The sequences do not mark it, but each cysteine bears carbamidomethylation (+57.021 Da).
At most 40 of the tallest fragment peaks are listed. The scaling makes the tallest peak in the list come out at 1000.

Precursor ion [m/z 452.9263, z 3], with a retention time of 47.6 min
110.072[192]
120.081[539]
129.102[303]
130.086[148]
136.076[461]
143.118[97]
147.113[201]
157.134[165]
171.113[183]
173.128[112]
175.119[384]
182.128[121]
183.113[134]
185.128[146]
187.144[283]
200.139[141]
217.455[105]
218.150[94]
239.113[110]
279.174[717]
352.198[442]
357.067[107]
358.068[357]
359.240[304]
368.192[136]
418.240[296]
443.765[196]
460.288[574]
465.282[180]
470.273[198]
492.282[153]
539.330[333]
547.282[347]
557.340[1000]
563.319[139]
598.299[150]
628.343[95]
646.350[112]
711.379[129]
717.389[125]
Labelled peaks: 175.119 y1 | 359.240 y3 | 460.288 y4 | 557.340 y5 | 279.174 y5^2 | 352.198 b3 | 465.282 b4 | 628.343 b5 | 539.330 y5-H2O | 711.379 b6-H2O | 187.144 a2 | 157.134 int(AI-CO) | 185.128 int(AI) | 239.113 int(TH) | 110.072 Imm-H | 136.076 Imm-Y
Candidate peptides:
#1 ITHIYTAPTAIR - 0.99
Modified residues: none
Formula: C62H101N17O17
Monoisotopic mass: 1355.7561 Da
Matched intensity: 55%
Backbone bonds with an ion: 7 of 11
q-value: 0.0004
Species: Phaffia rhodozyma
Neutral mass: 1355.757 Da
Order not shown by the fragments: I1-H3, T6-A7, A10-I11

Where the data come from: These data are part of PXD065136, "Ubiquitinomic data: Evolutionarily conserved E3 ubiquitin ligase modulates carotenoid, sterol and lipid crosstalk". The material is from Phaffia rhodozyma. The sample: strain: CBS 6938; genotype: wild type; material: cells; time: 12 h culture; extract: K-ε-GG ubiquitin remnant peptide enrichment. Digestion enzyme: trypsin. How were the spectra acquired? On Q Exactive HF-X, using HCD.